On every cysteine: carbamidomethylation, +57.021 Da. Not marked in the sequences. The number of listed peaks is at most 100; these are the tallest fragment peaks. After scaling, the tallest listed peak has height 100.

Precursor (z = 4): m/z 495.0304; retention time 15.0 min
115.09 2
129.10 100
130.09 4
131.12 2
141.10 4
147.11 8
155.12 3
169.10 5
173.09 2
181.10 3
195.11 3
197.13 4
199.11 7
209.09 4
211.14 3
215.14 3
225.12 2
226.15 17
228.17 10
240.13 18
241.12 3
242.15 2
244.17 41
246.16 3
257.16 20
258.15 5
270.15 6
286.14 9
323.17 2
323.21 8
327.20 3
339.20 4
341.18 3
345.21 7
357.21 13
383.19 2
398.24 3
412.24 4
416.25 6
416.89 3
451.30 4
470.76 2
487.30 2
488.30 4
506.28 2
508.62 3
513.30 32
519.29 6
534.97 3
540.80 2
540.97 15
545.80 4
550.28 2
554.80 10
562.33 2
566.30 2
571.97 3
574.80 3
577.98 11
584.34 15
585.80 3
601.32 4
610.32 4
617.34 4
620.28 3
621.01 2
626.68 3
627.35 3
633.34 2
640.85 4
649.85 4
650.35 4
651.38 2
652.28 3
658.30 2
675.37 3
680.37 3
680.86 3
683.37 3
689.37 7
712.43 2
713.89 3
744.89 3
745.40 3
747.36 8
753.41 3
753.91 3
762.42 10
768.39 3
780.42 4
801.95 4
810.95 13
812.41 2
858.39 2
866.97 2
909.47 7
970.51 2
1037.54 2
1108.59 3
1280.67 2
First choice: VKEPPKKAEEEKAPATPK (almost certain, 99%)
Mods: none
Intensity explained: 71%
Cleavages seen: 16 of 17
Taxon: Homo sapiens
Peak labels: 147.11 y1 +K, 244.17 y2 +P, 345.21 y3 +T, 416.25 y4 +A, 513.30 y5 +P, 257.16 y5 2+, 584.34 y6 +A, 712.43 y7 +K, 970.51 y9 +EE, 550.28 y10 2+ +E, 585.80 y11 2+ +A, 649.85 y12 2+ +K, 713.89 y13 2+ +K, 762.42 y14 2+ +P, 508.62 y14 3+, 810.95 y15 2+ +P, 540.97 y15 3+, 626.68 y17 3+ +KE, 228.17 b2 +VK, 357.21 b3 +E, 633.34 b11 2+, 129.10 y1-H2O, 130.09 y1-NH3, 226.15 y2-H2O, 327.20 y3-H2O, 398.24 y4-H2O, 412.24 y8-H2O 2+, 640.85 y12-H2O 2+, 753.41 y14-H2O 2+, 753.91 y14-NH3 2+, 801.95 y15-H2O 2+, 866.97 y16-NH3 2+, 211.14 b2-NH3, 339.20 b3-H2O, 141.10 int AP-CO, 169.10 int AP, 173.09 int AT, 181.10 int TP-H2O, 195.11 int PP, 199.11 int TP, 240.13 int APA, 258.15 int KE, 270.15 int PAT, 323.21 int PPK, 341.18 int APAT, 451.30 int PPKK, 651.38 int PPKKAE, 683.37 int PKKAEE, 650.35 y12 2+ 13C

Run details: The sample under study is from Homo sapiens. Sample conditions: clinical group: histologically normal; time: adult; material: spinal cord; extract: basic reversed-phase peptide fractionation; method: basic reversed-phase fractionation, LTQ Orbitrap Elite; fraction: 19. Proteolysis was carried out with trypsin. Fragmentation | HCD.